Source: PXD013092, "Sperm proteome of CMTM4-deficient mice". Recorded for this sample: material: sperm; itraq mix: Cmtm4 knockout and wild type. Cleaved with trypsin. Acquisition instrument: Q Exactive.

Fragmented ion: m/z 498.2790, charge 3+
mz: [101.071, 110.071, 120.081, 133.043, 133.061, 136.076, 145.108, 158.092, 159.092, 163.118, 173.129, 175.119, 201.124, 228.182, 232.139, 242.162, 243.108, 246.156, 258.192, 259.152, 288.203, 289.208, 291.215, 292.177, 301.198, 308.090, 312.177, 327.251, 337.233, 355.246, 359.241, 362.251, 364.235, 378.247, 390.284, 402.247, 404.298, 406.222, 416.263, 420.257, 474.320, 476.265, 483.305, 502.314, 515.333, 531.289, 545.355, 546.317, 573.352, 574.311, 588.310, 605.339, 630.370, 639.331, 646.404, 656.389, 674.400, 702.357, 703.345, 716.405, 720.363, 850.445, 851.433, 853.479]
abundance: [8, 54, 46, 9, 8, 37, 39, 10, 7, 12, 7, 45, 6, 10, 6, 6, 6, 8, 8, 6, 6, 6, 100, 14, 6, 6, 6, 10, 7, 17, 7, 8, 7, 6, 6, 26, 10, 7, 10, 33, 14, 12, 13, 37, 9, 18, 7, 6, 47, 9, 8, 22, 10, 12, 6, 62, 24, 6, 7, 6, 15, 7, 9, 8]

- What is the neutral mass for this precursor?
  With 1.00728 as the proton mass, (m/z − 1.00728) × 3 = 1491.815 Da.

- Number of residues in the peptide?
  11 residues long.

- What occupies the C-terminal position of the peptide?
  It is lysine (K).

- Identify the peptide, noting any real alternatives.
  - [iTRAQ4plex]-PIFATVDGQEK[iTRAQ4plex] (prob. 99%)

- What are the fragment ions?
    291.215 y(1)
  656.389 b(5)-H2O
  573.352 b(4)
  120.081 immonium F
  145.108 tag ion
  502.314 b(3)
  420.257 y(2)
  402.247 y(2)-H2O
  674.400 b(5)
  605.339 y(4)
  531.289 y(3)-NH3
  355.246 b(2)
  720.363 y(5)
  474.320 a(3)
  327.251 a(2)
  101.071 immonium Q
  588.310 y(4)-NH3
  545.355 a(4)
  173.129 int TV-CO
  337.233 b(2)-H2O
  646.404 a(5)
  201.124 int TV
  242.162 b(1)
  702.357 y(5)-H2O

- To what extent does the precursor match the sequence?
  Referenced to the computed m/z of 498.2798, the error is -1.7 ppm.